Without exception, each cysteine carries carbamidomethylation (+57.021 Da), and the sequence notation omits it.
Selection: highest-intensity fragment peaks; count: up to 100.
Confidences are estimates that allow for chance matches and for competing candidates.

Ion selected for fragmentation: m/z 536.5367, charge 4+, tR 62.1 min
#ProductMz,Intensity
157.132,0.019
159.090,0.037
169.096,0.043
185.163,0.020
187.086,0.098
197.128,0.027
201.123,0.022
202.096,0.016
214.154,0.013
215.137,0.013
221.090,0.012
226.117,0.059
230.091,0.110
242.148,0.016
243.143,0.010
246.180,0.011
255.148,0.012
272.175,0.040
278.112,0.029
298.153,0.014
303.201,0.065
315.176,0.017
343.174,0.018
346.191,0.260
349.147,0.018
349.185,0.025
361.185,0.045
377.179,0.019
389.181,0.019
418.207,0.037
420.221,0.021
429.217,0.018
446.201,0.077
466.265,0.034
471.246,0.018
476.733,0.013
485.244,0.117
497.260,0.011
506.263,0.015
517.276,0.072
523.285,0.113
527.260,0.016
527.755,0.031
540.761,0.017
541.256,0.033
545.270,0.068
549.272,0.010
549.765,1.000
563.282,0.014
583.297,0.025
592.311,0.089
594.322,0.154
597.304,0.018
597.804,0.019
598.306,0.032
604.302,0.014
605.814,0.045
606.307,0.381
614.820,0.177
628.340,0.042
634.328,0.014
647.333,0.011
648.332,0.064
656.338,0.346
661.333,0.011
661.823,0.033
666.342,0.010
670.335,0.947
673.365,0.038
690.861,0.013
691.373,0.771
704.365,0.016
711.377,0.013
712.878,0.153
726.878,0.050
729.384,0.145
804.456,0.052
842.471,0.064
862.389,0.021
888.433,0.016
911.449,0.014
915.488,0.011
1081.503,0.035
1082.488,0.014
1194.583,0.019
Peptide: TGRNPRTGEEIQIPAGYGVK (secure)
Elemental formula: C92H151N29O30
Error: -0.2 ppm
Backbone bonds with an ion: 13 of 19
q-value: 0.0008
Neutral mass: 2142.118 Da
Order taken from the database: T1-R3, P5-E9
Fragment assignments:
internal PA 169.096
internal IQ-CO 214.154
internal GY 221.090
internal PAG 226.117
internal IQ 242.148
y2 246.180
internal GYG 278.112
b3-NH3 298.153
y3 303.201
b3 315.176
y7^2 346.191
internal AGYG 349.147
internal GYGV 377.179
internal PAGY 389.181
b4 429.217
internal PAGYG 446.201
y4 466.265
b9-NH3^2 476.733
b9^2 485.244
y5-NH3 506.263
b14^3 517.276
y5 523.285
b10-H2O^2 540.761
b10-NH3^2 541.256
internal PAGYGV 545.270
b10^2 549.765
y6 594.322
b11-H2O^2 597.304
b11-H2O^2 isotope 597.804
b11^2 606.307
b12-H2O^2 661.333
b12-NH3^2 661.823
b19^3 666.342
b12^2 670.335
y7 691.373
b13^2 726.878
y8 804.456
y9-NH3 915.488
b10-NH3 1081.503
b11-NH3 1194.583

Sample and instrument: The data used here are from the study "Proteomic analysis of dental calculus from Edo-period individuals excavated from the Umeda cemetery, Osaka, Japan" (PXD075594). Calculus (<10 mg) decalcified with EDTA (Tryps-IN protocol); EDTA supernatant and washed pellet fractions digested with trypsin and Lys-C, C18 StageTip cleanup; LC-MS/MS on Orbitrap Q Exactive Plus. The sample: organism: Homo sapiens; material: dental calculus (archaeological). Enzyme: trypsin. Spectra were acquired by HCD fragmentation; the instrument was Q Exactive Plus.